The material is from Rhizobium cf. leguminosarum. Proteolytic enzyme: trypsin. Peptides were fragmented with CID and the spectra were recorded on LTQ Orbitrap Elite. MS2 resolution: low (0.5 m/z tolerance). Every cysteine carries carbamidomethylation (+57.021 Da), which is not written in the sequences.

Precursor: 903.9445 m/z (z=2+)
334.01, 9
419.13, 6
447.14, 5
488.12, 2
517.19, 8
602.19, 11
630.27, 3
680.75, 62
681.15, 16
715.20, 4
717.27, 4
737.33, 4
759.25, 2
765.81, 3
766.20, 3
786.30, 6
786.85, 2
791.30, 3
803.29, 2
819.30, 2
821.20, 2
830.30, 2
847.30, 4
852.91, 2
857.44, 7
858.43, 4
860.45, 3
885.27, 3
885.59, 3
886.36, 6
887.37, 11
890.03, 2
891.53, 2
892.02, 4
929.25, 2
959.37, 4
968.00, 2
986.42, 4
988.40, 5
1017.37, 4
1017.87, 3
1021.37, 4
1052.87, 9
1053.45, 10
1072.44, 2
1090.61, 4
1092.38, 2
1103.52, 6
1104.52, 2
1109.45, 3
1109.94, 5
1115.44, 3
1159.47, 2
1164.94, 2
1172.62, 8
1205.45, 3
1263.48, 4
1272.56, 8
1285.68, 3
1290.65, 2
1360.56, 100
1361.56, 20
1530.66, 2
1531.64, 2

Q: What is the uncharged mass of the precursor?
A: The calculation (m/z − 1.00728) × 2 returns 1805.874 Da.

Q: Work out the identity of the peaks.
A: y(12) 1360.56, y(12)^2+ 680.75, y(12) 13C 1361.56, y(5) 602.19, b(3) 334.01, y(8) 857.44, a(4) 419.13, y(7) 786.30, y(10) 1103.52, y(9) 988.40, b(4) 447.14, y(13)^2+ 737.33, y(15)^2+ 847.30, y(8) 13C 858.43, y(6) 715.20, b(9) 1021.37, y(11) 1263.48, b(11) 1205.45, y(14)^2+ 765.81, a(7) 791.30, b(10) 1092.38, y(10) 13C 1104.52, b(7) 819.30, y(14) 1530.66, y(4) 488.12, y(14) 13C 1531.64

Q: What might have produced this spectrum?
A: IYGLPCDMAAINEIAR
P(correct): 0.99

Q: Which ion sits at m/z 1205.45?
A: You are looking at b(11) at m/z 1205.45, which corresponds to the first 11 residues (IYGLPCDMAAI), charge 1+.

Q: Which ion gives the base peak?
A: m/z 1360.56 is due to y(12), that is, the last 12 residues (PCDMAAINEIAR), charge 1+.